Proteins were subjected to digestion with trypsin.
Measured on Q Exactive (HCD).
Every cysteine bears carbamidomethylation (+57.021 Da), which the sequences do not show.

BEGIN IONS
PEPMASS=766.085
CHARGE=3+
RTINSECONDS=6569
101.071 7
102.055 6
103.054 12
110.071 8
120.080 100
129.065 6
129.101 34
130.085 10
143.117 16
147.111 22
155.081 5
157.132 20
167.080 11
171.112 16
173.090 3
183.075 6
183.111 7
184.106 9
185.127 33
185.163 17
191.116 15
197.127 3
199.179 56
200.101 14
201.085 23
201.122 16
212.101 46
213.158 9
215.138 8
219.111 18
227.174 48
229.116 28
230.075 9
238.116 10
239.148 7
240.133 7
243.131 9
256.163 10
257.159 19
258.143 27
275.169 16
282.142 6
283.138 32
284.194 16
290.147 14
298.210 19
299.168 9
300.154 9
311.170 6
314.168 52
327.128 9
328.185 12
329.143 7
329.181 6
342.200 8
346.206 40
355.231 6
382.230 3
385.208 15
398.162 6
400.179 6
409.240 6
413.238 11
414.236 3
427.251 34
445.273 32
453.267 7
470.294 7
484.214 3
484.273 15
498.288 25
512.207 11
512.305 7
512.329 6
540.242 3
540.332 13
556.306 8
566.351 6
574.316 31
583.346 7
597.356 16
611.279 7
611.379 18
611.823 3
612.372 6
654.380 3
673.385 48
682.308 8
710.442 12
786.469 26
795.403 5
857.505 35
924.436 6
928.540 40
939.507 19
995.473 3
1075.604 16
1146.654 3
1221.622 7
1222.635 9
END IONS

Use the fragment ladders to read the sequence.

The precursor sits at m/z 766.085 with charge 3+, so the neutral mass is 2295.233 Da.

From a start of water plus a proton (19.018), the y ions read from the C-terminal end:
y1 147.111: +128.093 = K
y2 275.169: +128.058 = Q
y3 346.206: +71.037 = A
y4 445.273: +99.067 = V
y5 574.316: +129.043 = E
y6 673.385: +99.069 = V
y7 786.469: +113.084 = L/I
y8 857.505: +71.036 = A
y9 928.540: +71.035 = A
y10 1075.604: +147.064 = F
y11 1146.654: +71.050 = A
Last y -> MH+ (whole peptide): 1149.59 = a gap that this step does not resolve

b ions read from the N-terminal end; the starting point is a proton (1.007):
b2 227.174: +226.167 = perhaps L/I + L/I
b3 298.210: +71.036 = A
b4 427.251: +129.041 = E
b5 540.332: +113.081 = L/I
b6 611.379: +71.047 = A
b7 710.442: +99.063 = V
b9 939.507: +229.065 = maybe D + N; order not shown

b 939.507 plus y 1146.654 differs from the neutral mass plus two protons by 211.09 = maybe N + P; order not shown

Combined: {226.167}AELAV{229.065}{211.09}AFAALVEVAQK. These steps give only the mass of each gap. L stands for leucine or isoleucine, which have the same mass.

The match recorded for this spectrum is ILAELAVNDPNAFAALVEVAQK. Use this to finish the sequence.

226.167: IL, 226.168 by calculation
229.065: ND, 229.070 by calculation
211.09: PN, 211.096 by calculation
Its calculated mass is 2295.247 Da, and the precursor gives 2295.233.

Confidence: confident
Assignments: {"101.07": "immonium Q", "102.06": "immonium E", "120.08": "immonium F", "129.10": "y1-H2O", "130.09": "y1-NH3", "143.12": "AV-CO internal", "147.11": "y1", "157.13": "LA-CO internal", "171.11": "AV internal", "173.09": "AE-CO internal", "183.08": "AE-H2O internal", "184.11": "PN-CO internal", "185.13": "LA internal", "185.16": "LV-CO internal", "191.12": "AF-CO internal", "199.18": "a2", "200.10": "AQ internal", "201.09": "AE internal", "201.12": "VE-CO internal", "212.10": "PN internal", "213.16": "LV internal", "215.14": "EL-CO internal", "219.11": "AF internal", "227.17": "b2", "229.12": "VE internal", "230.08": "ND internal", "243.13": "EL internal", "256.16": "AAL internal", "257.16": "y2-H2O", "258.14": "y2-NH3", "275.17": "y2", "282.14": "EVA-H2O internal", "283.14": "PNA internal", "284.19": "LAV internal", "290.15": "AFA internal", "298.21": "b3", "299.17": "VAQ internal", "300.15": "EVA internal", "314.17": "LAE internal", "327.13": "NDP internal", "328.19": "VEV internal", "329.14": "VND internal", "329.18": "y3-NH3", "342.20": "LVE internal", "346.21": "y3", "355.23": "AALV internal", "385.21": "AELA internal", "398.16": "DPNA internal", "400.18": "AVND internal", "409.24": "b4-H2O", "413.24": "ELAV internal", "427.25": "b4", "445.27": "y4", "540.33": "b5", "556.31": "y5-H2O", "574.32": "y5", "611.38": "b6", "673.39": "y6", "710.44": "b7", "786.47": "y7", "857.51": "y8", "928.54": "y9", "939.51": "b9", "1075.60": "y10", "1146.65": "y11"}